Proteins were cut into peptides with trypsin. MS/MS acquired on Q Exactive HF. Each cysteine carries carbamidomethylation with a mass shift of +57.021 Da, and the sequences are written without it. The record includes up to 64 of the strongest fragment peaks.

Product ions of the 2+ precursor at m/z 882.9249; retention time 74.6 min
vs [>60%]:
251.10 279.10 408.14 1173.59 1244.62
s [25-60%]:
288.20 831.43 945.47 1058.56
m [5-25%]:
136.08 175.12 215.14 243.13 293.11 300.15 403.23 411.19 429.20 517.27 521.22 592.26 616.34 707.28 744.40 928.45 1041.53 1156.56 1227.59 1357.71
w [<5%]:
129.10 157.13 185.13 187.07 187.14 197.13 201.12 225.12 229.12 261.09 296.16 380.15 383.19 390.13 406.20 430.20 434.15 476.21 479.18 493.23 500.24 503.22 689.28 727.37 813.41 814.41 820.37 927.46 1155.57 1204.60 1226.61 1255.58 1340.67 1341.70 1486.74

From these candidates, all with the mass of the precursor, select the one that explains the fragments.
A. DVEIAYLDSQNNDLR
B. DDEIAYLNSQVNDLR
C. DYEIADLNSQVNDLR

Answer: C, DYEIADLNSQVNDLR. Matched ions (b and y): 4 for A, 11 for B and 19 for C.

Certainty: very high
What each peak is:
- Y immonium, 136.08
- int. IA-CO, 157.13
- y1, 175.12
- int. IA, 185.13
- int. AD, 187.07
- int. DL-CO, 201.12
- int. EI-CO, 215.14
- int. EI-H2O, 225.12
- int. DL, 229.12
- int. EI, 243.13
- a2, 251.10
- b2-H2O, 261.09
- b2, 279.10
- y2, 288.20
- int. YE, 293.11
- int. IAD, 300.15
- a3, 380.15
- b3-H2O, 390.13
- y3, 403.23
- int. YEI, 406.20
- b3, 408.14
- int. EIAD, 429.20
- int. DLNS, 430.20
- a4, 493.23
- y4-NH3, 500.24
- b4-H2O, 503.22
- y4, 517.27
- b4, 521.22
- b5, 592.26
- y5, 616.34
- b6-H2O, 689.28
- b6, 707.28
- y6-NH3, 727.37
- y6, 744.40
- y7-H2O, 813.41
- b7, 820.37
- y7, 831.43
- y8-H2O, 927.46
- y8-NH3, 928.45
- y8, 945.47
- y9-NH3, 1041.53
- y9, 1058.56
- y10-H2O, 1155.57
- y10-NH3, 1156.56
- y10, 1173.59
- y11-H2O, 1226.61
- y11-NH3, 1227.59
- y11, 1244.62
- y12-NH3, 1340.67
- y12, 1357.71
- y13, 1486.74